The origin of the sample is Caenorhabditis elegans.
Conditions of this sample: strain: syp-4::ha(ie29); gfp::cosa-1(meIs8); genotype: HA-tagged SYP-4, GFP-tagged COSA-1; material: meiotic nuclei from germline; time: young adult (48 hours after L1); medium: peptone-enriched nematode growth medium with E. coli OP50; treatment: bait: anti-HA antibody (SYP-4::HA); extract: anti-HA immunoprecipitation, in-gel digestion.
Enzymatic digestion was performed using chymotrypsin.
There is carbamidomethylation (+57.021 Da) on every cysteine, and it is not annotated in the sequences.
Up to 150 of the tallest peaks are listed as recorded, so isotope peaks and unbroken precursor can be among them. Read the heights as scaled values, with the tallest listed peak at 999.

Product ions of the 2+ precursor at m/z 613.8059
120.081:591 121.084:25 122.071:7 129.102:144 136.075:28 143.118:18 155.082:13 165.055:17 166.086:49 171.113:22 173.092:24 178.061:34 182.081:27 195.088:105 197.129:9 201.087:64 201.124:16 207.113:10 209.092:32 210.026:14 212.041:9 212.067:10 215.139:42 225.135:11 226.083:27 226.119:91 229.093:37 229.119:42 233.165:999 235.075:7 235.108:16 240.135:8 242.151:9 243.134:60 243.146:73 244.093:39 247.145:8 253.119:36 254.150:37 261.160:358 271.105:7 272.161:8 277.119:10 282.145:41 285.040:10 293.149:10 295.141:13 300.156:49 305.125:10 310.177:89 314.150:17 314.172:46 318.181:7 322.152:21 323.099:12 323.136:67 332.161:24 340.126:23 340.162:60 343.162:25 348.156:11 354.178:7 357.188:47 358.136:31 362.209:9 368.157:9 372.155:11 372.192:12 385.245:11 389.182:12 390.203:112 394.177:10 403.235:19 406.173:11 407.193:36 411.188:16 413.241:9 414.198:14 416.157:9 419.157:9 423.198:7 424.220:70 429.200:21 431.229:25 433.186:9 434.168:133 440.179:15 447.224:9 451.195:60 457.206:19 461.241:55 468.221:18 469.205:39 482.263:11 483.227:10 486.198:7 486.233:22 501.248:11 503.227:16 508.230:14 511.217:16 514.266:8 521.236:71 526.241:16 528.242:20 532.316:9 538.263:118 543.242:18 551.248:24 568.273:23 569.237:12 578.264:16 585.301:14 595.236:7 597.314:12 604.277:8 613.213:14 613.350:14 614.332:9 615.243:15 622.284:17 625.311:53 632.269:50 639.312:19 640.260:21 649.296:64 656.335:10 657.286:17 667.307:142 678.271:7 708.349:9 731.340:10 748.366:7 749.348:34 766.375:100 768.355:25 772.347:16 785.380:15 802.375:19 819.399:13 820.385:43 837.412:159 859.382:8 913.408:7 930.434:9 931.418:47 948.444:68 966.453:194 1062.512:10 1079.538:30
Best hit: FLEAVENNKY
Certainty: 99%
Not ruled out: none
PTMs: none
Bond coverage: 9 of 9
Residues the ladder does not order: none
Ions assigned: 182.081 = y1, 310.177 = y2, 424.220 = y3, 538.263 = y4, 667.307 = y5, 766.375 = y6, 837.412 = y7, 966.453 = y8, 1079.538 = y9, 261.160 = b2, 390.203 = b3, 461.241 = b4, 293.149 = y2-NH3, 407.193 = y3-NH3, 521.236 = y4-NH3, 649.296 = y5-H2O, 748.366 = y6-H2O, 749.348 = y6-NH3, 819.399 = y7-H2O, 820.385 = y7-NH3, 948.444 = y8-H2O, 1062.512 = y9-NH3, 372.192 = b3-H2O, 785.380 = b7-H2O, 514.266 = b9-H2O²⁺, 233.165 = a2, 362.209 = a3, 143.118 = internal-AV-CO, 171.113 = internal-AV, 173.092 = internal-EA-CO, 201.087 = internal-EA, 201.124 = internal-VE-CO, 215.139 = internal-LE-CO, 226.083 = internal-EN-H2O, 229.093 = internal-NN, 229.119 = internal-VE, 243.134 = internal-LE, 243.146 = internal-NK, 244.093 = internal-EN, 282.145 = internal-EAV-H2O, 300.156 = internal-EAV, 314.172 = internal-LEA, 340.126 = internal-ENN-H2O, 343.162 = internal-VEN, 357.188 = internal-NNK, 358.136 = internal-ENN, 413.241 = internal-LEAV, 414.198 = internal-AVEN, 429.200 = internal-EAVE, 457.206 = internal-VENN, 486.233 = internal-ENNK, 120.081 = imm(F), 136.075 = imm(Y), 121.084 = imm(F) isotope